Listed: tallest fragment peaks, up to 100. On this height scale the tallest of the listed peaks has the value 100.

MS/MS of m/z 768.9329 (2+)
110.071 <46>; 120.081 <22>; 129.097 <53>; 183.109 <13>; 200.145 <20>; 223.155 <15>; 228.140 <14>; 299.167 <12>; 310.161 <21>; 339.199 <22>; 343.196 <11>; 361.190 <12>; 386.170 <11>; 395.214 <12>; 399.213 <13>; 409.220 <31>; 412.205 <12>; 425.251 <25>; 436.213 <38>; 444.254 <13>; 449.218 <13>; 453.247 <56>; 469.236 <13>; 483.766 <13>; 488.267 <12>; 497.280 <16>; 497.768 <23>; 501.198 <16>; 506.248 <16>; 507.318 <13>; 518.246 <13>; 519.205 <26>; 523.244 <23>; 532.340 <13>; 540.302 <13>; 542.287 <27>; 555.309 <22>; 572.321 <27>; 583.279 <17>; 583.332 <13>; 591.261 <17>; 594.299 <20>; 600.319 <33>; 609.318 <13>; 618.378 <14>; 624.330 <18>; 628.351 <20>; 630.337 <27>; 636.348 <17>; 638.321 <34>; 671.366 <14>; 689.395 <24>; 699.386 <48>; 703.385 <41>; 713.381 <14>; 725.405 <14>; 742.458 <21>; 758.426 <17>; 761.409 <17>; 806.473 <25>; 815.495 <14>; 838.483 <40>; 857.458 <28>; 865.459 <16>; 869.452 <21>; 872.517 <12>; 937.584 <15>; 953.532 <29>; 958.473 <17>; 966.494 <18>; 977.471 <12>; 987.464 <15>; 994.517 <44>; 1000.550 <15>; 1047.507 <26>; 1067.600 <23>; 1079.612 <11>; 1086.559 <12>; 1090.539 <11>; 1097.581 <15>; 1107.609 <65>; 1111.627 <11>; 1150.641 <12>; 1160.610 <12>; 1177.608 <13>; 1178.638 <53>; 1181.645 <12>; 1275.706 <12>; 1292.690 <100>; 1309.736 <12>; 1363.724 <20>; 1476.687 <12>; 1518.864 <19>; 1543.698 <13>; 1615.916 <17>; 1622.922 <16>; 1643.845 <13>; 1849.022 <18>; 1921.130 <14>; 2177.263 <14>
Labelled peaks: 110.07: Imm-H, 120.08: Imm-F, 183.11: a2, 339.20: b3, 361.19: internal-NFV, 409.22: internal-ASHI, 425.25: a4, 436.21: b4-NH3, 453.25: b4, 497.77: b9²⁺, 572.32: a5, 583.28: b5-NH3, 600.32: b5, 638.32: b12-NH3²⁺, 699.39: b6, 703.39: b13²⁺, 838.48: y8, 857.46: b8, 977.47: b9-NH3, 994.52: b9, 1067.60: y10-NH3, 1079.61: a10, 1107.61: b10, 1150.64: a11, 1160.61: b11-H2O, 1178.64: b11, 1181.65: y11-NH3, 1292.69: b12, 1309.74: y12-NH3
Putative peptide: (-17.03)-QVKNFVASHIANIL
Estimated confidence: 0.99
Modified residues: cyclisation to pyroglutamate on the N-terminus; Molecular formula: C71H113N19O19; Theoretical neutral mass: 1535.8460 Da; Precursor error: +3.4 ppm; Bond coverage: 10 of 13; Protein's organism: Homo sapiens; Order not shown by the fragments: Q1-K3, A7-S8

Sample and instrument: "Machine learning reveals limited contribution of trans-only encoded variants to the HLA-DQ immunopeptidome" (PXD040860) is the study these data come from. Sample species: Homo sapiens. Experimental condition: run type: fraction series; strain: IHW09052; material: HLA-homozygous B lymphoblastoid cells; medium: RPMI with 15% fetal bovine serum and sodium pyruvate; extract: HLA-DQ-bound peptides (SPVL3 antibody affinity eluate); fraction: RP-HPLC fraction 26. Protease digestion: not performed. Measurements were performed with TripleTOF 5600 as the instrument.